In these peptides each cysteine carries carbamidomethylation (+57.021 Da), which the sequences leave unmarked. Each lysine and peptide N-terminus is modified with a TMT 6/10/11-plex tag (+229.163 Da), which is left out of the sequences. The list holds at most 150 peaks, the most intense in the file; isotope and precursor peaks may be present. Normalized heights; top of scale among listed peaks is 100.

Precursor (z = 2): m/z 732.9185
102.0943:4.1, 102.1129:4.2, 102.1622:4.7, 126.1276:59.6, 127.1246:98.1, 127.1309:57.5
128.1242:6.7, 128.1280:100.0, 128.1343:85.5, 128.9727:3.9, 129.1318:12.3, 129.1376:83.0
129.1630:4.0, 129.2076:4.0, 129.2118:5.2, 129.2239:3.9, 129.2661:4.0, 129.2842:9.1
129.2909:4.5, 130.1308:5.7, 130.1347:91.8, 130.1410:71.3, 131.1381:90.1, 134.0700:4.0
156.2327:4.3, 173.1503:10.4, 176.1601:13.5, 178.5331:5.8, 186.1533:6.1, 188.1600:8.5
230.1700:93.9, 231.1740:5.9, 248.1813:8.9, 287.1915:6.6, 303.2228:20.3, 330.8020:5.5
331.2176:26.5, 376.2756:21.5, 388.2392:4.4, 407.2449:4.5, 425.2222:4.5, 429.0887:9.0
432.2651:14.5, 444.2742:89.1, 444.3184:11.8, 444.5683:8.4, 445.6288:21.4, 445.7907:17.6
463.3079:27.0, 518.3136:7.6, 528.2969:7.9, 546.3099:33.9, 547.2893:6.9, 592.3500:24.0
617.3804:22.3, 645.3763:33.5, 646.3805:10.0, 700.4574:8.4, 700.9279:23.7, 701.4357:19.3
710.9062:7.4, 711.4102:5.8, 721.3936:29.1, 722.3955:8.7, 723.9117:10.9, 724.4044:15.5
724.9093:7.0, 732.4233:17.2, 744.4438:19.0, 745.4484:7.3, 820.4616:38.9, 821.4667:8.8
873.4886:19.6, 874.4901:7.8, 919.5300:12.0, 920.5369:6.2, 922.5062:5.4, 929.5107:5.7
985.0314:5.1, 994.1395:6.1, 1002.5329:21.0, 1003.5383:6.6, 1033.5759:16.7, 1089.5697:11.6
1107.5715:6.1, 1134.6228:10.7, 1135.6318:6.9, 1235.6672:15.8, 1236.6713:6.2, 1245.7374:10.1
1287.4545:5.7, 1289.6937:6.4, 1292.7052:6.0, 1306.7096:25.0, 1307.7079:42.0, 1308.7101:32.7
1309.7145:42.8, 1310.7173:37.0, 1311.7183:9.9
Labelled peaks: reporter ion at 126.13, reporter ion at 127.12, reporter ion at 127.13, reporter ion at 128.12, reporter ion at 128.13, reporter ion at 128.13, reporter ion at 129.13, reporter ion at 129.14, reporter ion at 130.13, reporter ion at 130.13, reporter ion at 130.14, reporter ion at 131.14, whole tag at 230.17, whole tag M+1 at 231.17, a1 at 303.22, b1 at 331.22, y1 at 376.28, b2 at 432.27, y2 at 463.31, a3 at 518.31, b3-H2O at 528.30, b3 at 546.31, y3 at 592.35, a4 at 617.38, b4 at 645.38, b4 M+1 at 646.38, y4 at 721.39, y4 M+1 at 722.40, precursor-H2O^2 at 723.91, precursor-NH3^2 at 724.40, precursor-NH3^2 M+1 at 724.91, b5 at 744.44, b5 M+1 at 745.45, y5 at 820.46, y5 M+1 at 821.47, b6 at 873.49, b6 M+1 at 874.49, y6 at 919.53, y6 M+1 at 920.54, b7 at 1002.53, b7 M+1 at 1003.54, y7 at 1033.58, b8 at 1089.57, y8 at 1134.62, y8 M+1 at 1135.63
Match: TTNVVEESK
Match confidence: secure
Other candidates: none
PTMs: only the fixed ones
Molecular formula: C57[13C]8H111N13[15N]2O22
Precursor mass error: -0.9 ppm
Share of listed intensity explained: 68%
Bond coverage: 8 of 8
Measured neutral mass: 1463.822 Da

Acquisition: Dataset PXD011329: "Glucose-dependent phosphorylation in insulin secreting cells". Sample source (organism): Rattus norvegicus. The digest was prepared with trypsin. Analysis was carried out on LTQ Orbitrap Elite.